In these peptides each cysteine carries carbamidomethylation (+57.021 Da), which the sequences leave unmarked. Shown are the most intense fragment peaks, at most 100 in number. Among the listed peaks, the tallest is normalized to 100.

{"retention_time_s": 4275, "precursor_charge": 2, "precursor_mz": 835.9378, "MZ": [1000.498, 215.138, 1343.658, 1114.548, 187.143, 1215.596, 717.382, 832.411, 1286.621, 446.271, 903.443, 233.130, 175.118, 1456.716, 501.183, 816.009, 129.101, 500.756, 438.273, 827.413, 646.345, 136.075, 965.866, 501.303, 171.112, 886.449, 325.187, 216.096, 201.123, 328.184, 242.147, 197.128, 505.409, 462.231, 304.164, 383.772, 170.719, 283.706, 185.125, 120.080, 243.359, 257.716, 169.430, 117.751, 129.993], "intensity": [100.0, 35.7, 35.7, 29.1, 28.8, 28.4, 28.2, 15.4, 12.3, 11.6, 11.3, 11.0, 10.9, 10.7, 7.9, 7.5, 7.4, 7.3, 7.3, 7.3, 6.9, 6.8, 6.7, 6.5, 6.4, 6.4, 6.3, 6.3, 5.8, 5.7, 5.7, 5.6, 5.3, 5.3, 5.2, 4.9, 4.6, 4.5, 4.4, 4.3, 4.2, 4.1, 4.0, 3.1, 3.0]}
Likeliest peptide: TLIGATNPADAAEGTIR (prob. 0.99)
PTMs: none
Molecular formula: C70H119N21O26
Precursor error: -1.5 ppm
Explained intensity: 75%
Backbone bonds with an ion: 12 of 16
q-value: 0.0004
Neutral mass: 1669.861 Da
Residues whose order the peaks leave open: T1-L2, A12-E13, G14-I16
Annotated peaks:
IG internal	171.112
y1	175.118
a2	187.143
b2-H2O	197.128
b2	215.138
TN internal	216.096
IGA internal	242.147
b5-H2O	438.273
y4	446.271
y10^2+	500.756
y6	646.345
y7	717.382
parent-NH3^2+	827.413
y8	832.411
y9	903.443
y10	1000.498
y11	1114.548
y12	1215.596
y13	1286.621
y14	1343.658
y15	1456.716

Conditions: Enzyme: trypsin. Data were collected with HCD fragmentation on Q Exactive.